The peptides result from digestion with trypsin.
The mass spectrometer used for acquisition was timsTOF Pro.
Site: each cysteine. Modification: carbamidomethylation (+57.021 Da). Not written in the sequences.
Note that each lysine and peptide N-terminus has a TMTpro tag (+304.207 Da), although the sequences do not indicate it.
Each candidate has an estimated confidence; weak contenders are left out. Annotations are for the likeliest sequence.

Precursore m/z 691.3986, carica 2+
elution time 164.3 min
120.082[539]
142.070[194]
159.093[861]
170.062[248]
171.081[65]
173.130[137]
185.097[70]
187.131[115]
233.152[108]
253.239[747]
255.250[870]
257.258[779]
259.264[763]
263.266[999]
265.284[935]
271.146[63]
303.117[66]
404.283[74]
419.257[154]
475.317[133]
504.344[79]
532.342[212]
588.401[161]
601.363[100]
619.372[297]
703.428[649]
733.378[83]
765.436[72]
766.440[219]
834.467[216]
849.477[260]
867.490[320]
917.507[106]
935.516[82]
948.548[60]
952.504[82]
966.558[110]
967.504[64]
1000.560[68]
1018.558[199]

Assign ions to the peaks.
404.283 = b1 | 475.317 = b2 | 588.401 = b3 | 703.428 = b4 | 834.467 = b5 | 917.507 = b6-H2O | 935.516 = b6 | 1018.558 = b7-H2O

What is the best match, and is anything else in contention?
1. VALDMTTLTI (prob. 0.99)

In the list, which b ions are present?
b1, b2, b3, b4, b5 and b6.

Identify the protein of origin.
26S proteasome regulatory subunit 10B (Psmc6, A0A9J7J8R2), residues 112 to 121; it is shared, with other genes numbering 2.